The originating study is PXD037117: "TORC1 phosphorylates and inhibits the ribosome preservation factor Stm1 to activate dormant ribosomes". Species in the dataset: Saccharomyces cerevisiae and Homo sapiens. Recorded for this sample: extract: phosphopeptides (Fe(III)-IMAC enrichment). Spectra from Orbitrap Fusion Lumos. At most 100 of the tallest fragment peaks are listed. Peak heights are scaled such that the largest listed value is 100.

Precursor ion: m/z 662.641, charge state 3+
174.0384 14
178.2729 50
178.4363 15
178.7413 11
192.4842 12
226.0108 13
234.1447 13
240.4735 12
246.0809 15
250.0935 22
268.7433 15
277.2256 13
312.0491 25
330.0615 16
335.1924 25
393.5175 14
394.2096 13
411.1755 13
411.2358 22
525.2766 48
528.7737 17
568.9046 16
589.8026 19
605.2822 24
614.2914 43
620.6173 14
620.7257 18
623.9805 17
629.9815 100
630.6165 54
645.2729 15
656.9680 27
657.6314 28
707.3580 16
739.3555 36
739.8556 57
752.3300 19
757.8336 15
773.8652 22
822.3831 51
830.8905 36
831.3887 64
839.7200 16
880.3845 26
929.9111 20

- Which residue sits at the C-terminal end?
  Lysine, i.e. K.

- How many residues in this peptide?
  17 residues in total.

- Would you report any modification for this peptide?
  Yes, it bears phosphorylation on S4.

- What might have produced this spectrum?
  KVNS(+79.97)PSDEVKDKEDTSK
ID confidence: 0.99
Could also be: none close

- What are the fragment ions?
  234.14 y2; 335.19 y3; 411.24 b4-H3PO4; 525.28 y9^2+; 589.80 y10^2+; 629.98 prec-H3PO4^3+; 656.97 prec-NH3^3+; 707.36 y6; 739.36 y13^2+; 739.86 y13^2+ isotope; 773.87 y14-H3PO4^2+; 822.38 y7; 830.89 y15-H3PO4^2+; 831.39 y15-H3PO4^2+ isotope

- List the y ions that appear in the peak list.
  y2, y3, y6, y7, y9, y10 and y13.

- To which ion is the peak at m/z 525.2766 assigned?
  The ion y9^2+ gives the peak at m/z 525.2766; it corresponds to the last 9 residues (VKDKEDTSK), charge 2+.